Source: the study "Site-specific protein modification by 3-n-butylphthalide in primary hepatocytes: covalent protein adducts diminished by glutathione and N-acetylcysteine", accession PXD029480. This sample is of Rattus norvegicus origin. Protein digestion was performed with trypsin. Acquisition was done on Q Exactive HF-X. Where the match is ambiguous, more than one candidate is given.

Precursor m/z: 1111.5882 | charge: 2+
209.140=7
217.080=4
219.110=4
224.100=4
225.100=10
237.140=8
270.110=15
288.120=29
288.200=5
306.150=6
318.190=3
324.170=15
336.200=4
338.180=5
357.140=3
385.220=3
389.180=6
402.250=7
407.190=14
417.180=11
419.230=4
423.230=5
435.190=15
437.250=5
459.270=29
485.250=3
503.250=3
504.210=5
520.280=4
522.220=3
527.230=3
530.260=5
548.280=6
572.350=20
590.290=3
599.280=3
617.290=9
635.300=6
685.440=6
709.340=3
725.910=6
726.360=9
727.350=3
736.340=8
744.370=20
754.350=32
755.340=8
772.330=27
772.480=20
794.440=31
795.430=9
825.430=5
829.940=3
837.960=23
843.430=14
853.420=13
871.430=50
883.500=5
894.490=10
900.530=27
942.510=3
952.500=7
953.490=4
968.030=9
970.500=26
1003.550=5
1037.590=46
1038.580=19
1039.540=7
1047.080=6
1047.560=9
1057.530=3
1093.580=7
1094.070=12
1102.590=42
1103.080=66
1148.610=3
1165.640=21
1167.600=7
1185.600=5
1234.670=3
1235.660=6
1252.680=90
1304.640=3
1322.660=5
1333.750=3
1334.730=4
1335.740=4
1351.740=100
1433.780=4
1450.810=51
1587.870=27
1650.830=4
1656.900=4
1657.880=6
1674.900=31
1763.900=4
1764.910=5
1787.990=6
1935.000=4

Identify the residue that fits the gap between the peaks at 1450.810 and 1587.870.
Difference 137.060, in line with histidine (H) (residue mass 137.059).

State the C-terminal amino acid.
Arginine, written R.

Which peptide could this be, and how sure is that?
ESAFLSHVVSQHQSLLGNIR, probability 0.99

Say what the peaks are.
b2 (217.080), SH internal (225.100), b3-H2O (270.110), b3 (288.120), y2 (288.200), LSH internal (338.180), y3-NH3 (385.220), y3 (402.250), a4 (407.190), b4-H2O (417.180), SAFL internal (419.230), b4 (435.190), LSHV internal (437.250), y4 (459.270), FLSH internal (485.250), a5 (520.280), b5-H2O (530.260), b5 (548.280), y5 (572.350), b6-H2O (617.290), b6 (635.300), y6 (685.440), y13 2+ (725.910), b7-H2O (754.350), y7 (772.480), y14 2+ (794.440), y15 2+ (837.960), b8-H2O (853.420), b8 (871.430), y8-NH3 (883.500), y16 2+ (894.490), y8 (900.530), a9 (942.510), b9-H2O (952.500), y17 2+ (968.030), b9 (970.500), y18 2+ (1003.550), y9 (1037.590), b10-H2O (1039.540), y19 2+ (1047.080), b10 (1057.530), precursor-H2O 2+ (1102.590), precursor-NH3 2+ (1103.080), y10-NH3 (1148.610), y10 (1165.640), b11-H2O (1167.600), b11 (1185.600), y11-H2O (1234.670), y11-NH3 (1235.660), y11 (1252.680), b12-H2O (1304.640), b12 (1322.660), y12-H2O (1333.750), y12-NH3 (1334.730), y12-NH3 isotope (1335.740), y12 (1351.740), y13-NH3 (1433.780), y13 (1450.810), y14 (1587.870), b15 (1650.830), y15-H2O (1656.900), y15-NH3 (1657.880), y15 (1674.900), b16 (1763.900), b16 isotope (1764.910), y16 (1787.990), b18 (1935.000)

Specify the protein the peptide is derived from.
ATP synthase F(1) complex subunit alpha, mitochondrial (Atp5f1a, P15999), residues 508 to 527; it is shared, with other genes numbering 1.

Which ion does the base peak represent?
The peak at m/z 1351.740 is y12: the last 12 residues (VSQHQSLLGNIR), charge 1+.

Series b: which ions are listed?
b2, b3, b4, b5, b6, b8, b9, b10, b11, b12, b15, b16 and b18.